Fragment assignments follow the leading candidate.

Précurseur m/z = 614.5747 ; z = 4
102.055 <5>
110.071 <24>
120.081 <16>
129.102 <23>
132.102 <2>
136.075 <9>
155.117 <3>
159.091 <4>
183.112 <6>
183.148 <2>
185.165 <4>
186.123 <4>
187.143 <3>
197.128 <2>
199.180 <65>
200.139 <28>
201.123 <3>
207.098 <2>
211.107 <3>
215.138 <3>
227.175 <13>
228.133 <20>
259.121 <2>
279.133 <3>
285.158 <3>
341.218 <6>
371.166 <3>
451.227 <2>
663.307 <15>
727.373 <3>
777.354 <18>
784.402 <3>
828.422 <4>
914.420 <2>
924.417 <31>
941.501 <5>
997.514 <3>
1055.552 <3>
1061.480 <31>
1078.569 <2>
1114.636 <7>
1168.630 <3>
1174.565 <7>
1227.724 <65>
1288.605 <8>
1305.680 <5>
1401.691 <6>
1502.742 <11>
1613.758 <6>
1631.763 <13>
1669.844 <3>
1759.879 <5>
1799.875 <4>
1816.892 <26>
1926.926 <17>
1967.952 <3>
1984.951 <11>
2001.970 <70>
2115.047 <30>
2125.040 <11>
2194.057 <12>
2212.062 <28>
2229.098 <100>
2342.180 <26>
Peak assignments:
663.31 → y5
777.35 → y6 +N
924.42 → y7 +F
1061.48 → y8 +H
1174.57 → y9 +L
1288.61 → y10 +N
1401.69 → y11 +L
1502.74 → y12 +T
1631.76 → y13 +E
1759.88 → y14 +K
1816.89 → y15 +G
2001.97 → y17 +GQ
2115.05 → y18 +L
2229.10 → y19 +N
2342.18 → y20 +I
227.18 → b2 +LI
341.22 → b3 +N
1613.76 → y13-H2O
1799.88 → y15-NH3
1926.93 → y16-H2O
1984.95 → y17-NH3
2212.06 → y19-NH3
199.18 → a2
186.12 → GK internal
187.14 → TL-CO internal
197.13 → TL-H2O internal
200.14 → IN-CO internal
215.14 → TL internal
228.13 → IN internal
102.06 → E immonium
110.07 → H immonium
120.08 → F immonium
Proposed peptide: LINLGQGKETLNLHFNPRFDE
Conf.: confident
Close rivals: none
Modified residues: none | Mass error: +1.7 ppm | Intensity explained: 76% | From protein: Galectin-2 (Lgals2, Q9CQW5)

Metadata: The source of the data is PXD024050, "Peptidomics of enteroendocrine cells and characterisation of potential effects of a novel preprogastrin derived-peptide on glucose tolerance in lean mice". Sample source (organism): Mus musculus. Peptides analyzed as is, no protease digest. Instrument = Q Exactive.